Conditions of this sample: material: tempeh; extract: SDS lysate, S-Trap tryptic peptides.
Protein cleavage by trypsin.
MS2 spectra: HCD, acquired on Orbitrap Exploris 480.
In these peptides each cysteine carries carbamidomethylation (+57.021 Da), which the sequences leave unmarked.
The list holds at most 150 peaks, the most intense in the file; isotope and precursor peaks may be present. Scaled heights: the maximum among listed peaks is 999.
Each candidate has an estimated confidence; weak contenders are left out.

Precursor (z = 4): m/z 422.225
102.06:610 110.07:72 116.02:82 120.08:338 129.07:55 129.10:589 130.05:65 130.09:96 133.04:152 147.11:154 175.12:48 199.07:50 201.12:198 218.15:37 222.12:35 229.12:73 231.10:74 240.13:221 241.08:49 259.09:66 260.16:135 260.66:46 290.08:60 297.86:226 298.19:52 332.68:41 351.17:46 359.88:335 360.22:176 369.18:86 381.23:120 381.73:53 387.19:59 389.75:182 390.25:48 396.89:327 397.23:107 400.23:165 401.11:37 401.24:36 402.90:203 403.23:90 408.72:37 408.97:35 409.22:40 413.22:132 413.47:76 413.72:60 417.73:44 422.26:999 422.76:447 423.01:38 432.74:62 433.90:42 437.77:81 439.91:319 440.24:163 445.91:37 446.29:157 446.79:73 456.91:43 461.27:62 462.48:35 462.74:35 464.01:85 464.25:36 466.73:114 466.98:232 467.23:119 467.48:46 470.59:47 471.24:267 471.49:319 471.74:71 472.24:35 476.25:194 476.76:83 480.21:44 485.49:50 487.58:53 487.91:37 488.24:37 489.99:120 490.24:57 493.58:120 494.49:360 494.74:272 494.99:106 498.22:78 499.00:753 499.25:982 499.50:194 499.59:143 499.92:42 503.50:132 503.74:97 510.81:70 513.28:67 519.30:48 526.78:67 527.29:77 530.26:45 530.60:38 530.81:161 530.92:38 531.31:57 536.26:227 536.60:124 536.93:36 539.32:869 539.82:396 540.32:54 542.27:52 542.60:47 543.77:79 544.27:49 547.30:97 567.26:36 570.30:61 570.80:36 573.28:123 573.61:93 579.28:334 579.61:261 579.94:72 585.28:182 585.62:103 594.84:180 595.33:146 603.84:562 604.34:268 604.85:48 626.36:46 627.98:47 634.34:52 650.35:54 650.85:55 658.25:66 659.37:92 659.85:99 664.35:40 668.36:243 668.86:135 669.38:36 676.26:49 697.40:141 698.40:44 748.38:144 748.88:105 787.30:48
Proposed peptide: SRVGFSTSSLHSHGVK (high)
Modifications: none
Theoretical neutral mass: 1684.8645 Da
Bond coverage: 8 of 15
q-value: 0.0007
Observed mass: 1684.871 Da
Order not fixed by the main ion series: S1-G4, S9-L10, S12-V15
Labelled peaks: 110.07 [imm. H], 120.08 [imm. F], 129.10 [y1-H2O], 130.09 [y1-NH3], 147.11 [y1], 222.12 [y6(3+)], 332.68 [y6(2+)], 400.23 [b4], 417.73 [prec-H2O(4+)], 432.74 [y8(2+)], 476.25 [y9(2+)], 476.76 [y9(2+) iso1], 519.30 [a5], 526.78 [y10(2+)], 527.29 [y5], 547.30 [b5], 570.30 [y11(2+)], 570.80 [y11(2+) iso1], 634.34 [b6], 664.35 [y6]